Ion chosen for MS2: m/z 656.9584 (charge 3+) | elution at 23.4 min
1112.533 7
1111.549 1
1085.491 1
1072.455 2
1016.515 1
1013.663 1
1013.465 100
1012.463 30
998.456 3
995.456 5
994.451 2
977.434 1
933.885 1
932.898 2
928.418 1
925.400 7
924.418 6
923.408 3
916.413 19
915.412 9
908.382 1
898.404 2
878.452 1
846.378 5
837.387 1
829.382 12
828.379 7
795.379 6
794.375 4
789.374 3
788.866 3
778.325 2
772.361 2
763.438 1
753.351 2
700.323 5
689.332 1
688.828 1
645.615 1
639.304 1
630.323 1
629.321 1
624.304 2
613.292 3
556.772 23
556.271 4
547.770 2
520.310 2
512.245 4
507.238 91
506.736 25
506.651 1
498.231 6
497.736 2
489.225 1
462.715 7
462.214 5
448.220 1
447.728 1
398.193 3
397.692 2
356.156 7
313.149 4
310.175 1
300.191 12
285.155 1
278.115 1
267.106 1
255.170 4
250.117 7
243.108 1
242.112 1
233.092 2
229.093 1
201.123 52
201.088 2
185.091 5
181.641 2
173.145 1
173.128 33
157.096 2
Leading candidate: NYDAEEMTHDDKPLYK, fairly high, 90%
Monoisotopic mass: 1967.8571 Da
Mass error: -1.9 ppm
Explained intensity: 5%
Backbone bonds with an ion: 9 of 15
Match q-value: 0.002
Source protein: High-affinity hexose transporter HXT7 (HXT7, P39004)
Residues: 549-564
Protein's organism: Saccharomyces cerevisiae
Precursor neutral mass: 1967.853 Da
Peptide ends: one end was not made by the enzyme
Order not shown by the fragments: N1-Y2, M7-H9, D11-K12, P13-L14, Y15-K16
Marked peaks: 310.18: y2 | 520.31: y4 | 763.44: y6 | 878.45: y7 | 624.30: y10++ | 688.83: y11++ | 753.35: y12++ | 788.87: y13++ | 846.38: y14++ | 278.12: b2 | 837.39: y14-H2O++ | 250.12: a2 | 689.33: y11++ 13C | 789.37: y13++ 13C

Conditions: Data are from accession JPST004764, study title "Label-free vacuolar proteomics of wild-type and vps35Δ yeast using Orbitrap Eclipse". The sample analysed here came from Saccharomyces cerevisiae. The study asks which proteins, especially retromer cargoes, accumulate in the vacuole when the retromer subunit Vps35 is missing. Vacuoles were isolated from wild-type and vps35 deletion budding yeast grown to stationary phase and compared by label-free proteomics. Recorded for this sample: strain: BY4741; material: isolated vacuoles; genotype: vps35 deletion; time: stationary phase. The peptides result from digestion with trypsin. The spectra come from Orbitrap Eclipse, and fragmentation was by HCD.